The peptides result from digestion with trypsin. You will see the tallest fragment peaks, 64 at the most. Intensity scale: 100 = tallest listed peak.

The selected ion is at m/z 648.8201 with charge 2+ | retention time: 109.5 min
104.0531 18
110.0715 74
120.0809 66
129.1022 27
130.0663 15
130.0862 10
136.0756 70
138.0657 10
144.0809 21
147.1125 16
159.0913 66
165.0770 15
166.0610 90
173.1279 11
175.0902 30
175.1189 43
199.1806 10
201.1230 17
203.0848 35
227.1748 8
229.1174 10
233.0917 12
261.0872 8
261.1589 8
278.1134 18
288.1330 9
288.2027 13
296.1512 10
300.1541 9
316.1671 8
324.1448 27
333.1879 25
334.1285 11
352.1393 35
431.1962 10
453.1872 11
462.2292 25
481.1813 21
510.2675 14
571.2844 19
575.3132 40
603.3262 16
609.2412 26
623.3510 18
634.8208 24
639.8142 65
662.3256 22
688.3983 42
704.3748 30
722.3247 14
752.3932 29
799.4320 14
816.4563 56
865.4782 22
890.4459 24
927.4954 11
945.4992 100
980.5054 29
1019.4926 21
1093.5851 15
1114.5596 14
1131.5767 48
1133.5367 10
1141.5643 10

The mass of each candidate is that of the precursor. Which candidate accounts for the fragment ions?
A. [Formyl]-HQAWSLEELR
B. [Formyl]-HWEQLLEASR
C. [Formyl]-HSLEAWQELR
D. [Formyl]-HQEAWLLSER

Option B. Totals of matched b and y ions: 4 for A, 13 for B, 4 for C and 3 for D.

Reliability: 90%
Ion assignments:
945.4992: y8+
166.0610: b1+
110.0715: imm(H)
159.0913: imm(W)
639.8142: precursor-H2O++
816.4563: y7+
1131.5767: y9+
175.1189: y1+
688.3983: y6+
575.3132: y5+
352.1393: b2+
324.1448: a2+
609.2412: b4+
333.1879: y3+
462.2292: y4+
481.1813: b3+
1114.5596: y9-NH3+
722.3247: b5+
799.4320: y7-NH3+
334.1285: b2-H2O+
927.4954: y8-H2O+
453.1872: a3+
138.0657: a1+
199.1806: internal-LL-CO
227.1748: internal-LL